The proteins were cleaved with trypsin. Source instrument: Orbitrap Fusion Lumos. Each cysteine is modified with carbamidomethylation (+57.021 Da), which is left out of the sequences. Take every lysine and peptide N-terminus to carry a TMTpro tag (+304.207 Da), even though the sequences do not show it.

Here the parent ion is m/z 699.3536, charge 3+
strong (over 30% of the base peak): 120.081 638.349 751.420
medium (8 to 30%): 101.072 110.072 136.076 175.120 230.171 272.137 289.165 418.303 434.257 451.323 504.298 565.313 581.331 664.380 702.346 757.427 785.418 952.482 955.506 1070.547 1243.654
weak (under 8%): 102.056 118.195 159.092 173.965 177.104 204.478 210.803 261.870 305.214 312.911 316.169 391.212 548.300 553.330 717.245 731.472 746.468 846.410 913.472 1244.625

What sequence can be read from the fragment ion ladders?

The 3+ precursor at m/z 699.3536 corresponds to a neutral mass of 2095.039 Da.

y series, C-terminal residue first, counted from water plus a proton (19.018):
y1 175.120: +156.102 = R
y2 289.165: +114.045 = N
y4 565.313: +276.148 = a mass that would fit L/I + Y
y5 664.380: +99.067 = V
y6 751.420: +87.040 = S
y8 955.506: +204.086 = a mass that would fit F + G
Step from the final y ion to the whole peptide (MH+): 1140.54 = an unresolved gap

From the N-terminus, the b series, with one proton (1.007) as its origin:
b1 434.257: +433.250 = E with the terminal +304.21
b2 581.331: +147.074 = F
b3 638.349: +57.018 = G
b4 785.418: +147.069 = F
b5 913.472: +128.054 = Q

Given the precursor mass, the b ion at 913.472 and the y ion at 955.506 break bonds that are 228.08 apart: a mass that would fit M + P, or N + N

Result: EFGFQ<gap 228.08><gap 204.086>SV<gap 276.148>NR, incomplete where a mass is shown.

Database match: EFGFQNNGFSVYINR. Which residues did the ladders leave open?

NN weighs 228.086, for the gap of 228.08.
GF weighs 204.090, for the gap of 204.086.
YI weighs 276.147, for the gap of 276.148.
The whole peptide comes to 2095.045 Da, against 2095.039 measured.

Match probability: 0.90
Annotation: 120.081 (imm. F); 638.349 (b3); 751.420 (y6); 434.257 (b1); 785.418 (b4); 955.506 (y8); 757.427 (a4); 565.313 (y4); 101.072 (imm. Q); 175.120 (y1); 136.076 (imm. Y); 581.331 (b2); 664.380 (y5); 289.165 (y2); 272.137 (y2-NH3); 305.214 (intact tag); 913.472 (b5); 102.056 (imm. E); 553.330 (a2)